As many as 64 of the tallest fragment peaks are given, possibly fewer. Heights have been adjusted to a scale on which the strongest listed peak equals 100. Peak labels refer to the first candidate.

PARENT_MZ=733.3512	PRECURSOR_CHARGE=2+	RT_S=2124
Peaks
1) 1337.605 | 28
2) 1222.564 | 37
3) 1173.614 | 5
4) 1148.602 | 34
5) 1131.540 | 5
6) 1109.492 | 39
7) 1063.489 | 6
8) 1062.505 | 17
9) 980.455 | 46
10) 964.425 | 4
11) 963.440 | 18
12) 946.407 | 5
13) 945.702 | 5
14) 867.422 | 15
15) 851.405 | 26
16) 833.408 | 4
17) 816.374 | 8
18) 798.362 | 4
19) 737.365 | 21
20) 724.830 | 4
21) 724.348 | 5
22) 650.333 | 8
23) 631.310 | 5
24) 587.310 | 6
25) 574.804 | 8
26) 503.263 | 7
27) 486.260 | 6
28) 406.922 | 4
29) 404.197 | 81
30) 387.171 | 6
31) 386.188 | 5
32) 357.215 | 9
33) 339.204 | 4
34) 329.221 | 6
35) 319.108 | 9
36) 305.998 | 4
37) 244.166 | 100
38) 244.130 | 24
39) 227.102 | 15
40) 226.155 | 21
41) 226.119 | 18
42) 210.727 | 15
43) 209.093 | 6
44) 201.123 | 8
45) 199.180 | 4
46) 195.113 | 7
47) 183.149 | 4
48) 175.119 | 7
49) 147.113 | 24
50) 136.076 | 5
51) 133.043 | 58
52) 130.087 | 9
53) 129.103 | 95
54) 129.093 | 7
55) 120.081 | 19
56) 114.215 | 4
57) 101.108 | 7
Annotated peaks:
147.113,y1
244.166,y2
404.197,y3
503.263,y4
650.333,y5
737.365,y6
851.405,y7
980.455,y8
1109.492,y9
1337.605,y11
244.130,b2
357.215,b3
486.260,b4
816.374,b7
963.440,b8
1062.505,b9
129.103,y1-18
130.087,y1-17
226.155,y2-18
386.188,y3-18
387.171,y3-17
833.408,y7-18
226.119,b2-18
227.102,b2-17
339.204,b3-18
798.362,b7-18
946.407,b8-17
101.108,a1
329.221,a3
724.348,prec-18^2+
724.830,prec-17^2+
120.081,immonium F
133.043,immonium C(cam)
Matches:
#1 KDIEENSFVC[Carbamidomethyl]PK	99%
Elemental formula: C63H100N16O22S | Monoisotopic mass: 1464.6919 Da | Mass error: -2.7 ppm | Matched intensity: 78% | Bond coverage: 11 of 11 | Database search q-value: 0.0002 | Species: Clostridioides difficile | Precursor neutral mass: 1464.688 Da | Residues the ladder does not order: none

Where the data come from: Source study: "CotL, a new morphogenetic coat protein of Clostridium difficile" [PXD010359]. Source organism: Clostridioides difficile 630. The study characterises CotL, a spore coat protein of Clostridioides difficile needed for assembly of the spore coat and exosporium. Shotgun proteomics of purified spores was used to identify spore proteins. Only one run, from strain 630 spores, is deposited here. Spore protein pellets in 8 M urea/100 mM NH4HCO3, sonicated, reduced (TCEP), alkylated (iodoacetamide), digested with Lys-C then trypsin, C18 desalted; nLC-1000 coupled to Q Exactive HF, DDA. Recorded for this sample: strain: 630; material: spores; extract: total spore proteins, urea 8 M. Peptides were produced with trypsin as the protease. Setup: Q Exactive HF, HCD.